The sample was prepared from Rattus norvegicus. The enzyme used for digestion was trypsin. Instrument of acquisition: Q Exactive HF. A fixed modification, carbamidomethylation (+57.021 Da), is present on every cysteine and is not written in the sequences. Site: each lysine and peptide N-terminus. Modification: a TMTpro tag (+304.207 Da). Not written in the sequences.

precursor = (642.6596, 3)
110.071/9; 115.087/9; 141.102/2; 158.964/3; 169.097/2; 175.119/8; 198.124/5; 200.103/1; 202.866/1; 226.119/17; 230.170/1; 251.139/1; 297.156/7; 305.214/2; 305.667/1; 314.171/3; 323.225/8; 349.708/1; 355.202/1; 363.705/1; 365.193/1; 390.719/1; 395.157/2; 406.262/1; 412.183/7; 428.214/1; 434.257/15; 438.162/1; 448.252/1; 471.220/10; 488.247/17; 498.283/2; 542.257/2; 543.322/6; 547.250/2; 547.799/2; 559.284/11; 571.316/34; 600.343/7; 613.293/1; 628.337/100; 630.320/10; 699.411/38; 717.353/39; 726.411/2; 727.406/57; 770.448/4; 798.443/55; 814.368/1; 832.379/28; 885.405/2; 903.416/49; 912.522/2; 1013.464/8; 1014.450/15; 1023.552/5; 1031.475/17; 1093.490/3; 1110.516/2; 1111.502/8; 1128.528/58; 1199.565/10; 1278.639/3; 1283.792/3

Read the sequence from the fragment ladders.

The precursor sits at m/z 642.6596 with charge 3+, so the neutral mass is 1924.957 Da.

From the C-terminus, the y series, with water plus one proton (19.018) as its origin:
y1 175.119: +156.101 = R
y(n) 488.247: +313.128 = a gap (residues unknown)
y(n) 559.284: +71.037 = A
y(n) 630.320: +71.036 = A
y(n) 717.353: +87.033 = S
y(n) 832.379: +115.026 = D
y(n) 903.416: +71.037 = A
y(n) 1031.475: +128.059 = Q
y(n) 1128.528: +97.053 = P
y(n) 1199.565: +71.037 = A
Taking the last y ion from MH+ leaves 726.40 = a gap (residues unknown)

b ladder (N-terminus first), start = proton (1.007):
b1 434.257: +433.250 = E with the terminal +304.21
b2 571.316: +137.059 = H
b3 628.337: +57.021 = G
b4 727.406: +99.069 = V
b5 798.443: +71.037 = A
b7 1023.552: +225.109 = a gap that may be P + Q (this step gives no order)

Together the steps give EHGVAPQADSAA{313.128}R, with each open stretch written as its mass.

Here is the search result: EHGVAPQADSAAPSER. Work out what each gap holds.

- PSE: calculated 313.127, observed 313.128
The whole peptide comes to 1924.956 Da, against 1924.957 measured.

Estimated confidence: confident
Identified fragments: y1+ (175.119), y4+ (488.247), y5+ (559.284), y6+ (630.320), y7+ (717.353), y8+ (832.379), y9+ (903.416), y10+ (1031.475), y11+ (1128.528), y12+ (1199.565), b1+ (434.257), b2+ (571.316), b3+ (628.337), b4+ (727.406), b5+ (798.443), b6++ (448.252), b7+ (1023.552), b8++ (547.799), y4-NH3+ (471.220), y5-NH3+ (542.257), y6-NH3+ (613.293), y8-H2O+ (814.368), y9-H2O+ (885.405), y10-H2O+ (1013.464), y10-NH3+ (1014.450), y11-H2O+ (1110.516), y11-NH3+ (1111.502), b3-H2O++ (305.667), b4-H2O++ (355.202), b5-H2O++ (390.719), b10-H2O+ (1278.639), a1+ (406.262), a2+ (543.322), a3+ (600.343), a4+ (699.411), a5+ (770.448), AP-CO internal (141.102), AP internal (169.097), PQ-CO internal (198.124), QA internal (200.103), PQ internal (226.119), APQ internal (297.156), HGVA internal (365.193), PQAD internal (412.183), imm H (110.071), intact tag (305.214)